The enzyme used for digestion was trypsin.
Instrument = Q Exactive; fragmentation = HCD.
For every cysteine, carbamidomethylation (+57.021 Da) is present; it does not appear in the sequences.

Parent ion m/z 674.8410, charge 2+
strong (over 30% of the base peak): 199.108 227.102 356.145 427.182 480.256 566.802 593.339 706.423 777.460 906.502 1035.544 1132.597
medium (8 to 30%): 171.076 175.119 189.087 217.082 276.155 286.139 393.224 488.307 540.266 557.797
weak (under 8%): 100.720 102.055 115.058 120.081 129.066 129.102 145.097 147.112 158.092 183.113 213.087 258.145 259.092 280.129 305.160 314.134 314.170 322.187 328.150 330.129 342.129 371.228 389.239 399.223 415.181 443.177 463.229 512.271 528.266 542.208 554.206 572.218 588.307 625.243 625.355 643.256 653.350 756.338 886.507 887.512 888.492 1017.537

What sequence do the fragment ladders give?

Precursor m/z = 674.8410, charge = 2+, neutral mass = 1347.667 Da.

y series, read from the C-terminus, starting from water plus a proton (19.018):
y1 175.119: +156.101 = R
y2 322.187: +147.068 = F
y3 393.224: +71.037 = A
y4 480.256: +87.032 = S
y5 593.339: +113.083 = L/I
y6 706.423: +113.084 = L/I
y7 777.460: +71.037 = A
y8 906.502: +129.042 = E
y9 1035.544: +129.042 = E
y10 1132.597: +97.053 = P
Subtract the last y ion from the whole peptide (MH+): 216.08 = tentatively D + T, or E + S, order unknown

b series, N-terminal residue first, counted from a proton (1.007):
b2 217.082: +216.075 = tentatively D + T, or E + S, order unknown
b3 314.134: +97.052 = P
b4 443.177: +129.043 = E
b5 572.218: +129.041 = E
b6 643.256: +71.038 = A
b7 756.338: +113.082 = L/I

Sequence with mass gaps: <216.075>PEEALLSAFR. L = Leu or Ile.

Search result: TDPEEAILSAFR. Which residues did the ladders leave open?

TD weighs 216.075, for the gap of 216.075.
The peptide's calculated mass is 1347.667 Da.

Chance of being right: 99%
Annotated peaks: y1 175.119, y2 322.187, y3 393.224, y4 480.256, y5 593.339, y6 706.423, y7 777.460, y8 906.502, y9 1035.544, y10 1132.597, y10^2+ 566.802, b2 217.082, b3 314.134, b4 443.177, b5 572.218, b6 643.256, b7 756.338, y1-17 158.092, y2-17 305.160, y4-17 463.229, y8-18 888.492, y9-18 1017.537, y10-18^2+ 557.797, b5-18 554.206, b6-18 625.243, a2 189.087, a3 286.139, a4 415.181, PE-28 internal 199.108, DP internal 213.087, PE internal 227.102, EE internal 259.092, EAI internal 314.170, EEA internal 330.129, DPE internal 342.129, PEE internal 356.145, PEEA internal 427.182, PEEAI internal 540.266, PEEAIL internal 653.350, Imm-E 102.055, Imm-F 120.081